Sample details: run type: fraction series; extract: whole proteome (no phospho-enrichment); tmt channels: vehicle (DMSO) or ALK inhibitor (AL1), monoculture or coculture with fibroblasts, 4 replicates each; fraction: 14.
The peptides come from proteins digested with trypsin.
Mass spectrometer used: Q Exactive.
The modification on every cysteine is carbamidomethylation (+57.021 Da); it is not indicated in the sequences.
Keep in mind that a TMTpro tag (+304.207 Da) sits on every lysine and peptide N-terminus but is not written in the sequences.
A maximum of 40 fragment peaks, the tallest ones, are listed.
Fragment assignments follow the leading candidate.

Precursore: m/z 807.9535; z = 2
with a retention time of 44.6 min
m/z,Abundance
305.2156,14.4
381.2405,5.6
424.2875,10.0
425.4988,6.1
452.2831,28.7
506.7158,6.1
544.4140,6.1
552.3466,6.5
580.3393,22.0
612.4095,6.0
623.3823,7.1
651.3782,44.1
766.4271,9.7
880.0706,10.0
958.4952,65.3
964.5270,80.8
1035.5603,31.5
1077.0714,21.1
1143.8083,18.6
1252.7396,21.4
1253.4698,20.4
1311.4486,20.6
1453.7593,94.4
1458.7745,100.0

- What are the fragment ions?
  whole tag (305.2156) | a1 (424.2875) | b1 (452.2831) | a2 (552.3466) | b2 (580.3393) | a3 (623.3823) | b3 (651.3782) | y4 (766.4271) | y6 (964.5270)

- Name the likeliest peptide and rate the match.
  FQAPTGEEK
Reliability: 0.99

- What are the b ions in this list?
  b1, b2 and b3.

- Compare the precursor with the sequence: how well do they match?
  The deviation from the calculated m/z of 807.9528 is +0.9 ppm.